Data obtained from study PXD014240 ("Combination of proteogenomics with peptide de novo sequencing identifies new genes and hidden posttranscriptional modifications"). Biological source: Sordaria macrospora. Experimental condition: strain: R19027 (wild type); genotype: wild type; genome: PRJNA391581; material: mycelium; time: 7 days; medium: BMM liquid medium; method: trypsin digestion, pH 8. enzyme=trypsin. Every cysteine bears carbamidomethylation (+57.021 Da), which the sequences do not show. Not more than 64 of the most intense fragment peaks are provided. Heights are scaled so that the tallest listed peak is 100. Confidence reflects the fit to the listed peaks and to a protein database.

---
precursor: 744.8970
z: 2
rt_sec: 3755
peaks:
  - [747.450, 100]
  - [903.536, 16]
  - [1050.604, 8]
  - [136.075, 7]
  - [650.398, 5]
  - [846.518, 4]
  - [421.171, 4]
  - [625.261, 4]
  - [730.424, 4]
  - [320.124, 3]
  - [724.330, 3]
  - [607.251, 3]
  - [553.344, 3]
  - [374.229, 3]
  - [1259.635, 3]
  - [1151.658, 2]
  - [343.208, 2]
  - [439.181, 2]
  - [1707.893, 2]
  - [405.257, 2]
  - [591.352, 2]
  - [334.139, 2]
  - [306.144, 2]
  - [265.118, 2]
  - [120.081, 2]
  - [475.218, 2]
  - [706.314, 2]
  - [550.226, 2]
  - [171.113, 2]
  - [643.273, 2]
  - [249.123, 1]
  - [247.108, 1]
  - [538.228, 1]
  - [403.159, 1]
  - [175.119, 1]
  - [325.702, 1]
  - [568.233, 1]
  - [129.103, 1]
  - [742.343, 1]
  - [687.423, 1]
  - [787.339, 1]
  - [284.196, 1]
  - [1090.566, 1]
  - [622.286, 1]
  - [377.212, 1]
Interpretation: SSYTFGVPPPLPAR, 0.99
Modified residues: none
Formula: C70H105N17O19
Matched intensity: 85%
Bond coverage: 9 of 13
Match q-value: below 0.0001
Source protein: Glycosyltransferase family 28 N-terminal domain-containing protein (SMACR_05173, A0A8S8ZVY4)
Neutral mass: 1487.779 Da
Identified fragments: 747.450: y7 | 903.536: y9 | 1050.604: y10 | 136.075: imm. Y | 650.398: y6 | 846.518: y8 | 421.171: b4-H2O | 625.261: b6-H2O | 730.424: y7-NH3 | 320.124: b3-H2O | 724.330: b7-H2O | 553.344: y5 | 374.229: y7^2 | 1151.658: y11 | 343.208: y3 | 439.181: b4 | 306.144: internal TFG | 265.118: internal YT | 120.081: imm. F | 643.273: b6 | 249.123: internal TF | 247.108: internal YT-H2O | 175.119: y1 | 568.233: b5-H2O | 742.343: b7